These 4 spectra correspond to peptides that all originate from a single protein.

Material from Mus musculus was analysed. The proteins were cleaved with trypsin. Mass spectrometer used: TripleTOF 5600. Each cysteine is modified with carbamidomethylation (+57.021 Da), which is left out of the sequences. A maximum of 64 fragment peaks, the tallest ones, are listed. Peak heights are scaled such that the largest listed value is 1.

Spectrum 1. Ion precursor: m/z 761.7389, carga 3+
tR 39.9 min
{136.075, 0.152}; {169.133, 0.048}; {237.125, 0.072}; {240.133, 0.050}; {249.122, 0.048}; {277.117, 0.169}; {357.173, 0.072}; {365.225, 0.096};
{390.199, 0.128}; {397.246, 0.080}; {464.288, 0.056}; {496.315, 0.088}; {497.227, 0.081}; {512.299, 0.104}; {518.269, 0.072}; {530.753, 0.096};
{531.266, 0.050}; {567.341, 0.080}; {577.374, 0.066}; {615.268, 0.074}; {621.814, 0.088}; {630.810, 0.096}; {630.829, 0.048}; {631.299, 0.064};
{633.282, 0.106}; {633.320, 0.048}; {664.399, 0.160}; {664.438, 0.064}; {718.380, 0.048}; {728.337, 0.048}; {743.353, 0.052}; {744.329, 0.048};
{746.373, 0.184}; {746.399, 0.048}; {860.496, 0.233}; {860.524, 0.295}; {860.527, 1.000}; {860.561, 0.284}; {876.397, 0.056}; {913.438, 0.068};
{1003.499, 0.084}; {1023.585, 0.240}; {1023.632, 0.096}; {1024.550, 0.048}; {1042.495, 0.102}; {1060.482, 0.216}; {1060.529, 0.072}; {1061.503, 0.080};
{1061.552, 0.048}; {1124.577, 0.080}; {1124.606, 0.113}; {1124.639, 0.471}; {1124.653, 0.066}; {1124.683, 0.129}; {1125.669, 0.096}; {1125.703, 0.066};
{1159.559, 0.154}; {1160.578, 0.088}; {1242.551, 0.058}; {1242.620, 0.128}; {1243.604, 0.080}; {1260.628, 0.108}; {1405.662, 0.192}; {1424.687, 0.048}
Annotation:
m/z 136.075: immonium Y
m/z 249.122: a2
m/z 277.117: b2
m/z 365.225: y3
m/z 390.199: b3
m/z 397.246: int PVSL
m/z 464.288: y4
m/z 496.315: int PVSLV
m/z 512.299: y9^2
m/z 518.269: b4
m/z 577.374: y5
m/z 615.268: b5-H2O
m/z 633.282: b5
m/z 664.399: y6
m/z 718.380: a6
m/z 746.373: b6
m/z 860.524: y8
m/z 1023.585: y9
m/z 1042.495: b9-H2O
m/z 1060.482: b9
m/z 1124.639: y10
m/z 1159.559: b10
m/z 1242.620: b11-H2O
m/z 1243.604: b11-NH3
m/z 1260.628: b11
m/z 1405.662: b12-H2O
Match: FELQDLEQGVTYPVSLVAFK (confidence 0.99)

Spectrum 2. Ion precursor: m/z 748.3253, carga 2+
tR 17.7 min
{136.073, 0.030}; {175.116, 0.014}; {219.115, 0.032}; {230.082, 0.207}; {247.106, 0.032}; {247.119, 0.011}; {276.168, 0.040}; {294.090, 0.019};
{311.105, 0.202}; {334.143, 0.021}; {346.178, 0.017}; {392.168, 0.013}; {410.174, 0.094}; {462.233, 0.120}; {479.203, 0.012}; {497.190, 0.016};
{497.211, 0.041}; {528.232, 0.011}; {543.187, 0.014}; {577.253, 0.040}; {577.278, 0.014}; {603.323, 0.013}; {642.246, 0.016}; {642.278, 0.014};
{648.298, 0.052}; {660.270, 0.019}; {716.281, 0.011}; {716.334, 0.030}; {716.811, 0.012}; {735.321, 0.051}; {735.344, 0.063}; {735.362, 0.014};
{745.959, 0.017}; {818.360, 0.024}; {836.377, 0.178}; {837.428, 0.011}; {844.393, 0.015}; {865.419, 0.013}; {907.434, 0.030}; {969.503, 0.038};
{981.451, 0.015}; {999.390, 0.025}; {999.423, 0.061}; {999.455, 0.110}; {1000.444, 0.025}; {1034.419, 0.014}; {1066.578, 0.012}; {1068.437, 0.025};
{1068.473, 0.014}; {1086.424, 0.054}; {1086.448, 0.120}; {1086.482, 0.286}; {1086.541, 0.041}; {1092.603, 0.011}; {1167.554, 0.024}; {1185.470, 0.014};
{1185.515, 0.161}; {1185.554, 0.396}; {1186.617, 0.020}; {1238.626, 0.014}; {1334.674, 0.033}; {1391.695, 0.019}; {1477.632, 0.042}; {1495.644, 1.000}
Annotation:
m/z 136.073: immonium Y
m/z 175.116: y1
m/z 276.168: y2
m/z 311.105: b2
m/z 334.143: int M[Oxidation]VS
m/z 346.178: b3-CH4SO
m/z 392.168: b3-H2O
m/z 410.174: b3
m/z 462.233: y4
m/z 479.203: b4-H2O
m/z 497.211: b4
m/z 577.253: y5
m/z 648.298: y6
m/z 660.270: b5
m/z 735.321: y7
m/z 818.360: y8-H2O
m/z 836.377: y8
m/z 999.423: y9
m/z 1034.419: b9
m/z 1068.473: y10-H2O
m/z 1086.482: y10
m/z 1185.554: y11
m/z 1495.644: parent
Match: YM[Oxidation]VSYTSADGETR (confidence 0.99)

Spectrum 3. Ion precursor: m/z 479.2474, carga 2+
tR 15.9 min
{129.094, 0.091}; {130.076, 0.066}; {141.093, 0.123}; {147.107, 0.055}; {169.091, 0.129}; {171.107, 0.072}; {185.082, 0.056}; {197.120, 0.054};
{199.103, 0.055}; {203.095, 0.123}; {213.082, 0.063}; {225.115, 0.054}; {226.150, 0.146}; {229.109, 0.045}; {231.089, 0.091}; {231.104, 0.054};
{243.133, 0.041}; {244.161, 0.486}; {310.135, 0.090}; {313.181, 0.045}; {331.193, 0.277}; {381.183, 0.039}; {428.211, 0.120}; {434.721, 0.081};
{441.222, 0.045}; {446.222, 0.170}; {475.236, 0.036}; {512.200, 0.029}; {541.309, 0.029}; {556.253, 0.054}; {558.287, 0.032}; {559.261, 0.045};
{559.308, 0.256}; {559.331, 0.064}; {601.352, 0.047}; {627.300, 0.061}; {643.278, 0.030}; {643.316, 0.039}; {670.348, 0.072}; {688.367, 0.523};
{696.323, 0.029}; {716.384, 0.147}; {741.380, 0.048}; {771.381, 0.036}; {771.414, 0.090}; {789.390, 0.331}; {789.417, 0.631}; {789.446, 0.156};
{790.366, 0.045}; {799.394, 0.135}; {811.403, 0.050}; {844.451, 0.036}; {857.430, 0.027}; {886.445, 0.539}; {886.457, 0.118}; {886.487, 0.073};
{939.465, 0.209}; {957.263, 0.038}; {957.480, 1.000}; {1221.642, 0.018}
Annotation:
m/z 244.161: y2
m/z 313.181: y3-H2O
m/z 331.193: y3
m/z 381.183: b4-H2O
m/z 428.211: y4-H2O
m/z 434.721: y8-H2O^2
m/z 446.222: y4
m/z 541.309: y5-H2O
m/z 559.308: y5
m/z 627.300: b6
m/z 670.348: y6-H2O
m/z 696.323: b7-H2O
m/z 771.381: y7-H2O
m/z 789.390: y7
m/z 886.457: y8
m/z 957.480: parent
Match: APTEIDSPK (confidence 0.99)

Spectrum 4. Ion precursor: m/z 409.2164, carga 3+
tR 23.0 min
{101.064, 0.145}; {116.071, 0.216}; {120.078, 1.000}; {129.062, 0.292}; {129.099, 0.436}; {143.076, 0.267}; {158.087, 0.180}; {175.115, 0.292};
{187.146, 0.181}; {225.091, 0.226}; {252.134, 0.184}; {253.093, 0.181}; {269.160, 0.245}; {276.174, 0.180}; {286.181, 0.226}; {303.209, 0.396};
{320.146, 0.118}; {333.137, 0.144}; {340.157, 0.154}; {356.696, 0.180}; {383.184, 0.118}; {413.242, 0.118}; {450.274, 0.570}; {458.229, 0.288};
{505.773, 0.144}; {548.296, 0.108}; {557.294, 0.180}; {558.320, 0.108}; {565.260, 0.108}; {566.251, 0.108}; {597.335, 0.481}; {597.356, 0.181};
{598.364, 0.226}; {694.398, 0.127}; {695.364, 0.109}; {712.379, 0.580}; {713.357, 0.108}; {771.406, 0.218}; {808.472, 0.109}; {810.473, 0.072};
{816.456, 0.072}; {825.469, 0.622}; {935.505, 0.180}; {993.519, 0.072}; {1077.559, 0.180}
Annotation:
m/z 303.209: y2
m/z 356.696: y5^2
m/z 413.242: y6^2
m/z 450.274: y3
m/z 505.773: y8^2
m/z 597.356: y4
m/z 695.364: y5-NH3
m/z 712.379: y5
m/z 825.469: y6
m/z 935.505: y7-H2O
m/z 993.519: y8-NH3
Match: NTGQLDFFKR (confidence 0.99)

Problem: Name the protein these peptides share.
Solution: Tenascin-N (Tnn, Q80Z71).